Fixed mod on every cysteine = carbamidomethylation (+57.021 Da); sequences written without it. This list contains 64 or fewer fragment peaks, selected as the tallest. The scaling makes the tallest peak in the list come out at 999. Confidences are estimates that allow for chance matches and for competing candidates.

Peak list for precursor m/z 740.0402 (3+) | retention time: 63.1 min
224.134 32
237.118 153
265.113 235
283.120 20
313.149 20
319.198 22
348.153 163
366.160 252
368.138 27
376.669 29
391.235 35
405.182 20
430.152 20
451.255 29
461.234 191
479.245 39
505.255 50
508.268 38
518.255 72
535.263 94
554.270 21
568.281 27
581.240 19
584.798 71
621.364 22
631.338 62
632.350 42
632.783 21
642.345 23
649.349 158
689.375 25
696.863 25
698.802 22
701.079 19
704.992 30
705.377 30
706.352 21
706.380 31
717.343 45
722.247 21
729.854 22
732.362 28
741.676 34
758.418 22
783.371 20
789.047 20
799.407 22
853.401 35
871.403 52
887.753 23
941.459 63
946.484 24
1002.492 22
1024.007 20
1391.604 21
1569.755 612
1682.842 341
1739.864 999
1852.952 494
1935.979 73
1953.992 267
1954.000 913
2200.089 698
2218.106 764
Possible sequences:
#1 TYTIGICQLVQHDALDAATK - 99%
Chemical formula: C96H156N26O32S
Theoretical neutral mass: 2217.1100 Da
Backbone bonds with an ion: 13 of 19
Fragment assignments: {"a2": 237.118, "b2": 265.113, "y3": 319.198, "b3-H2O": 348.153, "b3": 366.160, "b4-H2O": 461.234, "b4": 479.245, "y5": 505.255, "b5-H2O": 518.255, "y10++": 535.263, "y11++": 584.798, "b6-H2O": 631.338, "b6": 649.349, "y7": 689.375, "y13-NH3++": 696.863, "y13++": 705.377, "y19+++": 706.352, "y9": 941.459, "y14": 1569.755, "y15": 1682.842, "y16": 1739.864, "y17": 1852.952, "y18-H2O": 1935.979, "y18": 1954.000, "precursor": 2218.106}

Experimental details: Digested with trypsin.